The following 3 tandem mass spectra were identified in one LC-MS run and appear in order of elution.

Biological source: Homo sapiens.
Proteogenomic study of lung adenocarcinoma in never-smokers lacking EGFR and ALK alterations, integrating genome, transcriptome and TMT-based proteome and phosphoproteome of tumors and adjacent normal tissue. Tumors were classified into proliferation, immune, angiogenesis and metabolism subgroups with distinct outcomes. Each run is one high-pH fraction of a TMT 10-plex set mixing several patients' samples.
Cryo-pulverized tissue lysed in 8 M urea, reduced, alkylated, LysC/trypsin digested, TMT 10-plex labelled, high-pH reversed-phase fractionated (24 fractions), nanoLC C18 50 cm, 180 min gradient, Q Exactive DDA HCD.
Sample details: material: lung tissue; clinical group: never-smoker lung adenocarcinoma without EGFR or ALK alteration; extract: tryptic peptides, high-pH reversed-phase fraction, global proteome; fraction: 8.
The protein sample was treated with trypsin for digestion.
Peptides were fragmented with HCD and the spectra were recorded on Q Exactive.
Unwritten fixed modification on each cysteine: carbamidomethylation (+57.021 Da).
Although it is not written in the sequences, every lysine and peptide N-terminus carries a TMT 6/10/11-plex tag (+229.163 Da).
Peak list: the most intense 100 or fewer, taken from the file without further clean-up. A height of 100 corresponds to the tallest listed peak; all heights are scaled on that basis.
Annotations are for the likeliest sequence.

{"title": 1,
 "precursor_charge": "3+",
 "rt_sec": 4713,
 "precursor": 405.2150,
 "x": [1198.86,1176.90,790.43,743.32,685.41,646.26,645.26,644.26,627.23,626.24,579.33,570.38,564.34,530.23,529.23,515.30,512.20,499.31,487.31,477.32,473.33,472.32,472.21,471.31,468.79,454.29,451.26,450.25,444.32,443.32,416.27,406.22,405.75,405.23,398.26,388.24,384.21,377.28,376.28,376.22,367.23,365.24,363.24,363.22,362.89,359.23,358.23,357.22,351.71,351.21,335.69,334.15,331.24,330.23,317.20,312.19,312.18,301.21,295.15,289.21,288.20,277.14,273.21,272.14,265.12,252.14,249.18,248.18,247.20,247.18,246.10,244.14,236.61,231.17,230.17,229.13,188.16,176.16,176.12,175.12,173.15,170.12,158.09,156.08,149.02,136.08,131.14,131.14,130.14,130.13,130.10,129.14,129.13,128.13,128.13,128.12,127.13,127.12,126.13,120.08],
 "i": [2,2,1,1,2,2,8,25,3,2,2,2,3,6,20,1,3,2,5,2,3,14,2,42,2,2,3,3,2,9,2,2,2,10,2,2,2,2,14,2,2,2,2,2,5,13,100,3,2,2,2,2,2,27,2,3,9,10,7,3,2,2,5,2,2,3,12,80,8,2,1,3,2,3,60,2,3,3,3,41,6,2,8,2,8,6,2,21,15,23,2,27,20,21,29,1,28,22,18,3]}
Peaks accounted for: 126.13: reporter ion, 127.12: reporter ion, 127.13: reporter ion, 128.12: reporter ion, 128.13: reporter ion, 128.13: reporter ion, 129.13: reporter ion, 129.14: reporter ion, 130.13: reporter ion, 130.14: reporter ion, 131.14: reporter ion, 131.14: reporter ion, 158.09: y1-NH3, 175.12: y1, 176.12: y1 isotope, 230.17: tag ion, 231.17: tag ion isotope, 236.61: y3++, 265.12: y4++, 295.15: y2-NH3, 312.18: y2, 330.23: a1, 331.24: a1 isotope, 358.23: b1, 359.23: b1 isotope, 443.32: a2, 444.32: a2 isotope, 454.29: b2-NH3, 471.31: b2, 472.21: y3, 472.32: b2 isotope, 512.20: y4-NH3, 529.23: y4, 530.23: y4 isotope, 570.38: b3, 626.24: y5-H2O, 627.23: y5-NH3, 644.26: y5, 645.26: y5 isotope, 646.26: y5 2nd isotope, 685.41: b4, 743.32: y6
Sequence: QLVDGCHR (firm)
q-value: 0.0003
Protein's organism: Homo sapiens

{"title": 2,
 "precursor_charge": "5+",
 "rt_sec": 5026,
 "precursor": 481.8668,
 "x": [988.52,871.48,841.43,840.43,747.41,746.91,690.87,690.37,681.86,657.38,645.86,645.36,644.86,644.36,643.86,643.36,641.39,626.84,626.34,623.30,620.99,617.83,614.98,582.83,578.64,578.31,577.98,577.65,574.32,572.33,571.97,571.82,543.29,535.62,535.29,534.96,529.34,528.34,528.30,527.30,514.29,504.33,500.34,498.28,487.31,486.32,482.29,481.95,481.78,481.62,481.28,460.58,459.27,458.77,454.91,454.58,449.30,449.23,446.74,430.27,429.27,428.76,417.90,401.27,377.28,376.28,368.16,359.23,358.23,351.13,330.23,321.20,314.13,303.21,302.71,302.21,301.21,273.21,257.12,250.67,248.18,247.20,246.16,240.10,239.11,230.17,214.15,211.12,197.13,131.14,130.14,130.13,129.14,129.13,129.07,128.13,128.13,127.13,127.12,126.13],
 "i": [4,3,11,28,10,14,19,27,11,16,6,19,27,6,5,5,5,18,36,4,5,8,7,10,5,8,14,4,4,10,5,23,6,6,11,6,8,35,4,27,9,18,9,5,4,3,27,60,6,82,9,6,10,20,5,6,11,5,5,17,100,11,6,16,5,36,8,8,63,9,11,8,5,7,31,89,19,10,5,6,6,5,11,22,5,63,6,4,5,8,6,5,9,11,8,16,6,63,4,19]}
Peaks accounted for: 126.13: reporter ion, 127.12: reporter ion, 127.13: reporter ion, 128.13: reporter ion, 128.13: reporter ion, 129.13: reporter ion, 129.14: reporter ion, 130.13: reporter ion, 130.14: reporter ion, 131.14: reporter ion, 211.12: internal TH-CO, 230.17: tag ion, 239.11: internal TH, 257.12: internal QQ, 321.20: y3++, 330.23: a1, 358.23: b1, 359.23: b1 isotope, 368.16: internal ETH, 376.28: y1, 377.28: y1 isotope, 401.27: a2, 417.90: y8+++, 429.27: b2, 430.27: b2 isotope, 460.58: y9+++, 486.32: y2-H2O, 487.31: y2-NH3, 498.28: y10+++, 500.34: a3, 504.33: y2, 514.29: y6++, 528.34: b3, 529.34: b3 isotope, 574.32: y7-NH3++, 582.83: y7++, 617.83: y8-NH3++, 626.34: y8++, 626.84: y8++ isotope, 641.39: y3, 657.38: b4, 681.86: y9-NH3++, 690.37: y9++, 690.87: y9++ isotope, 746.91: y10++, 747.41: y10++ isotope, 871.48: y5
Sequence: QAVEQQIQSHRETHQK (firm)
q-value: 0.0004
Protein's organism: Homo sapiens

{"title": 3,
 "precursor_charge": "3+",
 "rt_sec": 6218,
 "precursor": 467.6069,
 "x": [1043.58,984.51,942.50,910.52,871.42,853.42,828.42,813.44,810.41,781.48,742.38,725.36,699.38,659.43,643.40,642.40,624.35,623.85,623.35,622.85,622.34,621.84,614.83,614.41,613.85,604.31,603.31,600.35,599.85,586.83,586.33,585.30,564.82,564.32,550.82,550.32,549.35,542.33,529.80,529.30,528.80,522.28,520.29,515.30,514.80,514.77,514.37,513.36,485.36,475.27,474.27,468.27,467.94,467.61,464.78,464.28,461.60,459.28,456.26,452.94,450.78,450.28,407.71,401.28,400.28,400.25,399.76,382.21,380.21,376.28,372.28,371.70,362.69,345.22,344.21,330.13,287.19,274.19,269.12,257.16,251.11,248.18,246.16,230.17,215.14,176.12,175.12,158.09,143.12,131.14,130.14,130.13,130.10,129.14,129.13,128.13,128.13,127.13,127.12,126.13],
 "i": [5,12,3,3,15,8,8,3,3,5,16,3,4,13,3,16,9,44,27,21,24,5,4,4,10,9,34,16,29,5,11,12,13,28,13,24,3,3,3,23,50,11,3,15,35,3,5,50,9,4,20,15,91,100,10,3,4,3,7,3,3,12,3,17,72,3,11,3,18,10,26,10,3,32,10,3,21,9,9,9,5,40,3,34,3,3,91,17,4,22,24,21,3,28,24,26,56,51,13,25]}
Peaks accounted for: 126.13: reporter ion, 127.12: reporter ion, 127.13: reporter ion, 128.13: reporter ion, 128.13: reporter ion, 129.13: reporter ion, 129.14: reporter ion, 130.13: reporter ion, 130.14: reporter ion, 131.14: reporter ion, 158.09: y1-NH3, 175.12: y1, 176.12: y1 isotope, 230.17: tag ion, 257.16: y2-NH3, 274.19: y2, 287.19: b1, 330.13: internal EEA, 345.22: y3, 371.70: y6-NH3++, 372.28: a2, 380.21: y6++, 399.76: b5++, 400.28: b2, 401.28: b2 isotope, 456.26: y4-H2O, 461.60: precursor-H2O+++, 464.28: b6++, 467.61: precursor+++, 467.94: precursor+++ isotope, 468.27: precursor+++ 2nd isotope, 474.27: y4, 475.27: y4 isotope, 485.36: a3, 513.36: b3, 514.37: b3 isotope, 528.80: b7++, 529.30: b7++ isotope, 529.80: b7++ 2nd isotope, 564.32: b8++, 564.82: b8++ isotope, 585.30: y5-H2O, 603.31: y5, 604.31: y5 isotope, 613.85: b9++, 614.41: a4, 642.40: b4, 643.40: b4 isotope, 742.38: y6-NH3, 781.48: b5-NH3, 871.42: y7-NH3, 910.52: b6-NH3, 984.51: y8-NH3
Sequence: GLLEREEAVR (firm)
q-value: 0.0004
Protein's organism: Homo sapiens